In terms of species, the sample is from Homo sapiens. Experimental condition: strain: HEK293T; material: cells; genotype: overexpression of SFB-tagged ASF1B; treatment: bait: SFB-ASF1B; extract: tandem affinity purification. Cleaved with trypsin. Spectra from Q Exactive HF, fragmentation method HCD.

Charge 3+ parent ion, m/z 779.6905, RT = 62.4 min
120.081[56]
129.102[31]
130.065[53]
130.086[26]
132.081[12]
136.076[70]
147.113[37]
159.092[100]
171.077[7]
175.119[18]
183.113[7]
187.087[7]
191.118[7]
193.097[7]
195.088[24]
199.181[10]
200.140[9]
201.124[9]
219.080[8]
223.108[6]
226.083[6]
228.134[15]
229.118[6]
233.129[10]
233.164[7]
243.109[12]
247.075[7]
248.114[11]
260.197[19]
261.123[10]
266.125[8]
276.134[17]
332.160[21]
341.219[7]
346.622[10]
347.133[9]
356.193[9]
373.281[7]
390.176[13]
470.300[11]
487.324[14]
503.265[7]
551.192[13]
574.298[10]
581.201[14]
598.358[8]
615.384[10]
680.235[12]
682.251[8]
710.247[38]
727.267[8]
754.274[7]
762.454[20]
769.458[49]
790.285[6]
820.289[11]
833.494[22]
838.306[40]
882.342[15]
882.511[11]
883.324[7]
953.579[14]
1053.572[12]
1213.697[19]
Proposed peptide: HGASFTEQWTDGYAFQNLIK with an aluminium ion in place of three protons (+23.958 Da); the site is not settled (good)
Source protein: Serine/threonine-protein kinase tousled-like 2 (TLK2, Q86UE8)
Annotation: 147.11 (y1), 260.20 (y2), 373.28 (y3), 487.32 (y4), 615.38 (y5), 762.45 (y6), 833.49 (y7), 1053.57 (y9), 195.09 (b2), 266.13 (b3), 754.27 (b7), 129.10 (y1-H2O), 130.09 (y1-NH3), 470.30 (y4-NH3), 598.36 (y5-NH3), 248.11 (b3-H2O), 200.14 (internal NL-CO), 228.13 (internal NL), 243.11 (internal QN), 276.13 (internal FQ), 341.22 (internal NLI), 356.19 (internal QNL), 390.18 (internal FQN), 503.27 (internal FQNL), 120.08 (immonium F), 136.08 (immonium Y), 159.09 (immonium W)